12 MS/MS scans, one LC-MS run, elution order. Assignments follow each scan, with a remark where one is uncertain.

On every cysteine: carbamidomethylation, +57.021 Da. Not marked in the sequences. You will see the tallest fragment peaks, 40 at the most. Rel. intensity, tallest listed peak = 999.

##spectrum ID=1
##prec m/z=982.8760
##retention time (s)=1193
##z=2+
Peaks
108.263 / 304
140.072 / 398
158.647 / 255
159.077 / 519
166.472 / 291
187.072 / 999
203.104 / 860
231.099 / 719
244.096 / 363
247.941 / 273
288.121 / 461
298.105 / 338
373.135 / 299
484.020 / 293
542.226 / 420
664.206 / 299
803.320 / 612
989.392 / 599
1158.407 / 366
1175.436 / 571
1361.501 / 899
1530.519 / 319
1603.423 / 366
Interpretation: TEGEGEGEGEGESSSHQEE picked at isotope +1
Posterior probability: 0.90
Not ruled out: none
What each peak is:
542.226,y4
803.320,y7
989.392,y9
1175.436,y11
1361.501,y13
231.099,b2
288.121,b3
1158.407,y11-NH3
203.104,a2
159.077,EG-CO internal
187.072,EG internal
244.096,GEG internal
373.135,EGEG internal

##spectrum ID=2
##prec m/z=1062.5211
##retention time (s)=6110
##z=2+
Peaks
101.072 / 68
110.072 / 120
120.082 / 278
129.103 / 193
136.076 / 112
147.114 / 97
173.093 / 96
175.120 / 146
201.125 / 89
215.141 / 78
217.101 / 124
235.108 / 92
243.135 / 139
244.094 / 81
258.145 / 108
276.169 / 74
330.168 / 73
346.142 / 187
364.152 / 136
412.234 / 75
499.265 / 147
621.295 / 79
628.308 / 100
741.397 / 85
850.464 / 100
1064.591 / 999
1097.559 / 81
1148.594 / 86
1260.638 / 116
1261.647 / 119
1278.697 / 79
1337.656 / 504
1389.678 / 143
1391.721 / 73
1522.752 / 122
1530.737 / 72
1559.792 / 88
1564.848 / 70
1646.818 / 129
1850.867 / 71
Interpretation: FSELSGIEYDQLLESHQK picked at isotope +1
Posterior probability: 0.99
Not ruled out: none
What each peak is:
147.114,y1
412.234,y3
499.265,y4
628.308,y5
741.397,y6
1097.559,y9
1260.638,y10
1389.678,y11
1559.792,y13
1646.818,y14
235.108,b2
364.152,b3
621.295,b6
129.103,y1-H2O
258.145,y2-NH3
217.101,b2-H2O
346.142,b3-H2O
201.125,LS internal
215.141,EL-CO internal
243.135,EL internal
244.094,DQ internal
330.168,SEL internal
101.072,immonium Q
110.072,immonium H
120.082,immonium F
136.076,immonium Y
1261.647,y10 isotope

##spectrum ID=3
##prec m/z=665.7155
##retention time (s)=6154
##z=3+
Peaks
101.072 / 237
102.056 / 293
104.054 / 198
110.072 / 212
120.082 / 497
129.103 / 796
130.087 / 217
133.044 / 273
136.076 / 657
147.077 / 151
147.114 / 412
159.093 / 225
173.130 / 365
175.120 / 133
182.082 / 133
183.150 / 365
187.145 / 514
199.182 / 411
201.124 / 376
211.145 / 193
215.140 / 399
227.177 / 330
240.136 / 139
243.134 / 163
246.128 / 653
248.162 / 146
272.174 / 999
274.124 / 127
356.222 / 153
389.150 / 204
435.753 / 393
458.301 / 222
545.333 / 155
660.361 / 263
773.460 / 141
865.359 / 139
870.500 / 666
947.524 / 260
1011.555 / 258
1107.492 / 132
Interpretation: KPSIQLNTELPLDSPLTK picked at isotope +1
Posterior probability: 0.90
Not ruled out: none
What each peak is:
147.114,y1
248.162,y2
458.301,y4
545.333,y5
660.361,y6
870.500,y8
435.753,y8^2+
1011.555,b9
129.103,y1-H2O
130.087,y1-NH3
101.072,immonium Q
102.056,immonium E

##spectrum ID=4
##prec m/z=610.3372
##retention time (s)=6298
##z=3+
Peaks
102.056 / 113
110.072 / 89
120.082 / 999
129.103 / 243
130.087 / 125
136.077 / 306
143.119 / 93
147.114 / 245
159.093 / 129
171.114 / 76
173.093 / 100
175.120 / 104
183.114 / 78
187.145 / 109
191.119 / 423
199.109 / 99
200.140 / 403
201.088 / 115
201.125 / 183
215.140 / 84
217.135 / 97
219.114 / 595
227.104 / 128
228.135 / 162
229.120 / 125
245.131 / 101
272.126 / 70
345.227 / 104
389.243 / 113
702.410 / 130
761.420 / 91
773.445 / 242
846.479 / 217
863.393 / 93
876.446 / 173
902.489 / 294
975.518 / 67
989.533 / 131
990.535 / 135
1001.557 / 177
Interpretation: ITGAGWGGSIVHLTTLDK picked at isotope +3
Posterior probability: 0.35
Not ruled out: none
What each peak is:
147.114,y1
215.140,b2
129.103,y1-H2O
130.087,y1-NH3
187.145,a2
110.072,immonium H
159.093,immonium W

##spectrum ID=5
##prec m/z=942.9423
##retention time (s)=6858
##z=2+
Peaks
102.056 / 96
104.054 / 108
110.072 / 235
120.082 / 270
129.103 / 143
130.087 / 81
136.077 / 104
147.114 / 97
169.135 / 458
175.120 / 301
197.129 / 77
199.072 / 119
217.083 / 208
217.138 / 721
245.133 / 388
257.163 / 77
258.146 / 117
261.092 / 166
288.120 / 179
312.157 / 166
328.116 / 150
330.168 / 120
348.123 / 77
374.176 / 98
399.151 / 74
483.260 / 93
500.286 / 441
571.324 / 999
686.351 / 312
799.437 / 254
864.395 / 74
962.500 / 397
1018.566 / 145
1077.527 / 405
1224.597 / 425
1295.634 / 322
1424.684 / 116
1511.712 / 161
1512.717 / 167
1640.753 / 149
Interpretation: IMESEAFDYLDAPVER
Posterior probability: 0.99
Not ruled out: none
What each peak is:
175.120,y1
500.286,y4
571.324,y5
686.351,y6
799.437,y7
962.500,y8
1077.527,y9
1224.597,y10
1295.634,y11
1424.684,y12
1511.712,y13
1640.753,y14
245.133,b2
374.176,b3
483.260,y4-NH3
217.138,a2
169.135,PV-CO internal
197.129,PV internal
199.072,ES-H2O internal
217.083,ES internal
261.092,ME internal
288.120,SEA internal
348.123,MES internal
102.056,immonium E
104.054,immonium M
120.082,immonium F
136.077,immonium Y
1512.717,y13 isotope

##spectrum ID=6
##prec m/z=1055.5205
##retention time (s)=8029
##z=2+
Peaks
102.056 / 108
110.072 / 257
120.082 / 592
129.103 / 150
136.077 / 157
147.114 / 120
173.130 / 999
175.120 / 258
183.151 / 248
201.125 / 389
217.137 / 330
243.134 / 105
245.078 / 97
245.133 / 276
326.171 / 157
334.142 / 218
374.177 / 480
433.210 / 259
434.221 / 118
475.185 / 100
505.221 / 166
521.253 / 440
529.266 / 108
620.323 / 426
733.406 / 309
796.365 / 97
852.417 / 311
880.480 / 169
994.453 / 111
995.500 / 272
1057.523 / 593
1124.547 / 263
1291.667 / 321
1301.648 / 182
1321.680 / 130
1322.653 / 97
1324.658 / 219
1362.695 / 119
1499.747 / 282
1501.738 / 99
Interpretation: MLEMIQ[Deamidated]APDFDSQLAATVK picked at isotope +1
Posterior probability: 0.65
Not ruled out: MLEMIQAPDFDSQLAATVK picked at isotope +2 (0.05)
What each peak is under the best match:
147.114,y1
1291.667,y12
1362.695,y13
245.133,b2
374.177,b3
505.221,b4
129.103,y1-H2O
217.137,a2
475.185,PDFD internal
102.056,immonium E
120.082,immonium F

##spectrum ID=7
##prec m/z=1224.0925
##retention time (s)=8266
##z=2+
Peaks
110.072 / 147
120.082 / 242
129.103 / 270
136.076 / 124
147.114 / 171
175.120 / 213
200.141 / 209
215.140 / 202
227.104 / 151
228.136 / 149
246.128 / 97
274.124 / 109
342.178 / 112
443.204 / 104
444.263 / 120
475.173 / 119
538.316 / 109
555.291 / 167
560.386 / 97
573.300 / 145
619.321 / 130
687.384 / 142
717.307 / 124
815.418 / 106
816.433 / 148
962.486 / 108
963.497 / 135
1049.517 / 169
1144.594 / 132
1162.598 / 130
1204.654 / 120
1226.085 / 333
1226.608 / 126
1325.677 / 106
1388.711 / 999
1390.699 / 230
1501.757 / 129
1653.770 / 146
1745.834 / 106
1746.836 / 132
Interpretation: NINPMMDELPELSTEISQQTR picked at isotope +1
Posterior probability: 0.99
Not ruled out: none
What each peak is:
175.120,y1
619.321,y5
962.486,y8
1049.517,y9
1162.598,y10
1388.711,y12
1501.757,y13
1745.834,y15
228.136,b2
342.178,b3
1144.594,y10-H2O
573.300,y10-NH3^2+
200.141,a2
227.104,PE internal
963.497,y8 isotope
1746.836,y15 isotope

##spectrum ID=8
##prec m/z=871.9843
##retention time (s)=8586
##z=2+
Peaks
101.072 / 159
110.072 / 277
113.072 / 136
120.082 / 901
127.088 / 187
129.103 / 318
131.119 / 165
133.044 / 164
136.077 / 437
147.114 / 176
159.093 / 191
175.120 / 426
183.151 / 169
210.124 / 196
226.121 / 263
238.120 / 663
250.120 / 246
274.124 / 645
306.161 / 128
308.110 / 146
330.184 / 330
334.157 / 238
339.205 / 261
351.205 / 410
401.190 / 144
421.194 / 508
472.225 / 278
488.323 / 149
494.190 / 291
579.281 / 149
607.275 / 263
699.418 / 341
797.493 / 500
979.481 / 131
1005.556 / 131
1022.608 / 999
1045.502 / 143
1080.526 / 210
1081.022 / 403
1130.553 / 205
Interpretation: ICFWIPQPIQAQLK picked at isotope +1
Posterior probability: 0.85
Not ruled out: none
What each peak is:
147.114,y1
797.493,y7
1022.608,y9
274.124,b2
421.194,b3
607.275,b4
129.103,y1-H2O
579.281,a4
339.205,IPQ internal
494.190,CFW internal
101.072,immonium Q
120.082,immonium F
133.044,immonium C(cam)
159.093,immonium W

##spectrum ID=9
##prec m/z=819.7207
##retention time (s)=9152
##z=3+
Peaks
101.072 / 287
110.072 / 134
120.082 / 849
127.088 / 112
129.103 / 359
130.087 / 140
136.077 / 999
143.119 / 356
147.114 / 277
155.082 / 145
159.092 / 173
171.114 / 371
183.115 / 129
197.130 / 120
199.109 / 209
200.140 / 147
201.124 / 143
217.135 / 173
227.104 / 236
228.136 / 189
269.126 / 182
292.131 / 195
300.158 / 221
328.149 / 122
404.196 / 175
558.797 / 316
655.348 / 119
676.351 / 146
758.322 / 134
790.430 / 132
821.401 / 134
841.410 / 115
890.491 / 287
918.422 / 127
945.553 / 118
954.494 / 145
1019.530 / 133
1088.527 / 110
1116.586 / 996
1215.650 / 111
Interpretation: GPNYPFSEEFTVAVHNVFNCK picked at isotope +1
Posterior probability: 0.65
Not ruled out: none
What each peak is:
147.114,y1
918.422,y7
1088.527,y9
155.082,b2
269.126,b3
129.103,y1-H2O
130.087,y1-NH3
127.088,a2
110.072,immonium H
120.082,immonium F
136.077,immonium Y

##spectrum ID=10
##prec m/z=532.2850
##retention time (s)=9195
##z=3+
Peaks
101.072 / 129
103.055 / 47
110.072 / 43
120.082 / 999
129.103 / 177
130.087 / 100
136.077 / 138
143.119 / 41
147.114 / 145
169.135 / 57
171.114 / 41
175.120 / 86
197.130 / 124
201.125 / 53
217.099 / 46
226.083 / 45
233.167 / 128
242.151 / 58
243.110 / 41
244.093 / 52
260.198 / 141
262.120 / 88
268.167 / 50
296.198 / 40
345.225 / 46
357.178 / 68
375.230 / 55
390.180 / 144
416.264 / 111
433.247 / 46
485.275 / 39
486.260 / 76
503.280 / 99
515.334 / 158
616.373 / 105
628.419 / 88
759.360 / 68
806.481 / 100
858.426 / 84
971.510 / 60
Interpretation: FNQIVDNFLQDLK picked at isotope +1
Posterior probability: 0.99
Not ruled out: none
What each peak is:
147.114,y1
260.198,y2
375.230,y3
503.280,y4
616.373,y5
262.120,b2
390.180,b3
129.103,y1-H2O
130.087,y1-NH3
485.275,y4-H2O
486.260,y4-NH3
242.151,QI internal
243.110,NQ internal
244.093,QD internal
357.178,LQD internal
101.072,immonium Q
120.082,immonium F

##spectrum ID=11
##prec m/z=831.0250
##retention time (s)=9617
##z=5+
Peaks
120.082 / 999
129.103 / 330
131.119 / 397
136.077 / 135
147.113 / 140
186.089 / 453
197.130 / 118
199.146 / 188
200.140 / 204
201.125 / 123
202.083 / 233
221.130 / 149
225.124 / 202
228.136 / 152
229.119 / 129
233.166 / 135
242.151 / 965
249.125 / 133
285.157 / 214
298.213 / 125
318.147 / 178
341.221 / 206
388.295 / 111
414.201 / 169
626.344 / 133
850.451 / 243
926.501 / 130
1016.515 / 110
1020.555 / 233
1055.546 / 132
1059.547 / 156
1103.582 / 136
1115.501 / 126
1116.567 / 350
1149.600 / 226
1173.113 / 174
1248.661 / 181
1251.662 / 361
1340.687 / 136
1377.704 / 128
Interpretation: LQVADNKDEAASNISTFLNSSIVEHDVPVEFFEDLKK picked at isotope +2
Posterior probability: 0.85
Not ruled out: none
What each peak is:
147.113,y1
388.295,y3
926.501,y7
1055.546,y8
1251.662,y10
626.344,y10^2+
1059.547,y18^2+
1116.567,y19^2+
1173.113,y20^2+
1340.687,y23^2+
242.151,b2
341.221,b3
1016.515,b19^2+
129.103,y1-H2O
225.124,b2-NH3
197.130,VP internal
200.140,QV-CO internal
201.125,IS internal
202.083,SN internal
221.130,TF-CO internal
228.136,QV internal
229.119,VE internal
249.125,TF internal
414.201,QVAD internal
120.082,immonium F

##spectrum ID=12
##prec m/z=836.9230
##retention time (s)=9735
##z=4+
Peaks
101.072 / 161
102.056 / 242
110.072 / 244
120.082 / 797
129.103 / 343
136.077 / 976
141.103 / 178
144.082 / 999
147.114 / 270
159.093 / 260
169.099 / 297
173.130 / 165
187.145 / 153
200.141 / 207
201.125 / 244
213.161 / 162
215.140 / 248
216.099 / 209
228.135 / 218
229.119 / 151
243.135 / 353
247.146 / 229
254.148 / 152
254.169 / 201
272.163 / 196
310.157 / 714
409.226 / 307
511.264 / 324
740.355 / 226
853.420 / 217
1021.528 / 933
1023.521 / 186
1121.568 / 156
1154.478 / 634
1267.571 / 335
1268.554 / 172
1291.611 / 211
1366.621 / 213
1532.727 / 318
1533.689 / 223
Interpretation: AASDLVTIELPASSYEGYNLEVPALSFETEK picked at isotope +1
Posterior probability: 0.60
Not ruled out: none
What each peak is:
147.114,y1
740.355,y6
853.420,y7
1021.528,y9
511.264,y9^2+
129.103,y1-H2O
272.163,ALS internal
102.056,immonium E
120.082,immonium F
136.077,immonium Y

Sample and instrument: Organism(s): Candida albicans. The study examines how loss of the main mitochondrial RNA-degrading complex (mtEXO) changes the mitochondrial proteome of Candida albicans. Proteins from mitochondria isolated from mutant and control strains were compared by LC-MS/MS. Sample details: material: isolated mitochondria; extract: FASP trypsin digest. Digested with trypsin. Spectra were acquired by HCD fragmentation; the instrument was LTQ Orbitrap Elite.